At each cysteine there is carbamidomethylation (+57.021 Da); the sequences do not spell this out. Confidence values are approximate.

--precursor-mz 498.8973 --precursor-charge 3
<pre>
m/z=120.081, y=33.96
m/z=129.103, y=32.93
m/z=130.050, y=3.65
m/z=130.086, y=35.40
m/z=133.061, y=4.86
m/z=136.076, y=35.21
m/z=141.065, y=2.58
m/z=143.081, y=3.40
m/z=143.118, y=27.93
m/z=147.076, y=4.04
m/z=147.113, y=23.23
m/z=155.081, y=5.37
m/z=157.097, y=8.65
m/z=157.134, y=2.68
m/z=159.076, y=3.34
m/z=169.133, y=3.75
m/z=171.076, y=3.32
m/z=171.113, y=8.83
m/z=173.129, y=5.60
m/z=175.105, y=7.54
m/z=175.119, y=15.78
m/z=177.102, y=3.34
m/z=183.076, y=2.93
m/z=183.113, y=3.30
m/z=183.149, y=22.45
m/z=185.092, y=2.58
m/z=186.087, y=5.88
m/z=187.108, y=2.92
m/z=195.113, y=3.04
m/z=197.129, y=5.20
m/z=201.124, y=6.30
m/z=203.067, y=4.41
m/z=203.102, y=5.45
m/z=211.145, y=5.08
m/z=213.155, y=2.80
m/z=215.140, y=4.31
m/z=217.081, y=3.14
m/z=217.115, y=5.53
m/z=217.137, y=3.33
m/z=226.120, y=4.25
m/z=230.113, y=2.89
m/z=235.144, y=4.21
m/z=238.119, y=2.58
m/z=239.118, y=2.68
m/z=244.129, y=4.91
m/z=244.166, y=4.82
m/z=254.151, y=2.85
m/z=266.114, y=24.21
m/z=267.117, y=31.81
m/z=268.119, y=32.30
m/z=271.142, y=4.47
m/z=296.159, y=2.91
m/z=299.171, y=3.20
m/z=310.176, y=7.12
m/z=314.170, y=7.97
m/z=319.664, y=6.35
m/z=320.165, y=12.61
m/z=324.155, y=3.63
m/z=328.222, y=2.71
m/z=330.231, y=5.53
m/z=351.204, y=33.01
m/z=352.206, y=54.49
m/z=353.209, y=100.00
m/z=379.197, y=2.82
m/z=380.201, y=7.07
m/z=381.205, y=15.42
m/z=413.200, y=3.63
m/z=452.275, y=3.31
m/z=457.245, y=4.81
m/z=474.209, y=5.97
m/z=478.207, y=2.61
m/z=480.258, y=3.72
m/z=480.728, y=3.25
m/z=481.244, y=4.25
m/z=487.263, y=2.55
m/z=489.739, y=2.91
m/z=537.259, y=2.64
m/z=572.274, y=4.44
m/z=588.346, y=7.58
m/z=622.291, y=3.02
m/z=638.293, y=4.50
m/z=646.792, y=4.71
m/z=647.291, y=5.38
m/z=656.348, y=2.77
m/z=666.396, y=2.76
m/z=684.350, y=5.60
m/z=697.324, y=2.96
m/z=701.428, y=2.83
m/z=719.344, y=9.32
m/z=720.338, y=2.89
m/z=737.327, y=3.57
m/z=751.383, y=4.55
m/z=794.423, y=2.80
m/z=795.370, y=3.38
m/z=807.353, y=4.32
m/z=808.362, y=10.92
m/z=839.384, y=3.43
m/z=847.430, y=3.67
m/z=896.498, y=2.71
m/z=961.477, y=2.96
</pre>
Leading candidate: TTSDENKFDFYK
Confidence in the match: 0.99
PTMs: none; Chemical formula: C67H95N15O24; Matched intensity: 26%
Identified fragments: 147.11 (y1), 310.18 (y2), 457.25 (y3), 572.27 (y4), 719.34 (y5), 847.43 (y6), 961.48 (y7), 481.24 (y7²⁺), 646.79 (y10²⁺), 697.32 (y11²⁺), 203.10 (b2), 129.10 (y1-H2O), 130.09 (y1-NH3), 147.08 (y2-NH3²⁺), 537.26 (y8-NH3²⁺), 185.09 (b2-H2O), 175.11 (a2), 120.08 (immonium F), 136.08 (immonium Y), 647.29 (y10²⁺ 13C)

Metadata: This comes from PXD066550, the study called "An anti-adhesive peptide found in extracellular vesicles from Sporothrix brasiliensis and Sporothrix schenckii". Derived from Sporothrix sp. Cleavage enzyme: trypsin. Measured on Orbitrap Exploris 480 (HCD).